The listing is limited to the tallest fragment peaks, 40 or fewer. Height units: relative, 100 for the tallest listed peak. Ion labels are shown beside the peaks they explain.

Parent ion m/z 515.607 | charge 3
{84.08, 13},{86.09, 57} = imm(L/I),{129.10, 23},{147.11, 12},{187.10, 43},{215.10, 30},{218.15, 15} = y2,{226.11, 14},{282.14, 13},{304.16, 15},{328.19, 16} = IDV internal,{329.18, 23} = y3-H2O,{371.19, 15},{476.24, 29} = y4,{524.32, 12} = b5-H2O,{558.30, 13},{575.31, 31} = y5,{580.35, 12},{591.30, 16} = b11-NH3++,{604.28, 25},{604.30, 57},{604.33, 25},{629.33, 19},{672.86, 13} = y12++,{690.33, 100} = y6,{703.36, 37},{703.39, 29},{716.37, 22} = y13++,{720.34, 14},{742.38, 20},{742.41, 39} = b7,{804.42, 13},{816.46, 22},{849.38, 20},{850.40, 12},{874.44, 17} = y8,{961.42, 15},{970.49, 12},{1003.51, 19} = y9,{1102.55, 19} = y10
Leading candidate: LSNKVEAIDVEEAK (confident, 99%)
Molecular formula: C66H113N17O25; Calculated mass: 1543.8094 Da; Intensity explained: 45%; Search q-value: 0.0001; Protein: DNA replication licensing factor MCM4 (MCM4, P33991); Residues: 749-762; Protein's organism: Homo sapiens; Observed mass: 1543.799 Da; Order not shown by the fragments: N3-K4, A13-K14

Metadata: The sample is from Homo sapiens. Sample details: strain: induced pluripotent stem cell line 606A1, passage 46; material: cell lysate. Protein digestion was performed with trypsin. Acquisition instrument: TripleTOF 5600.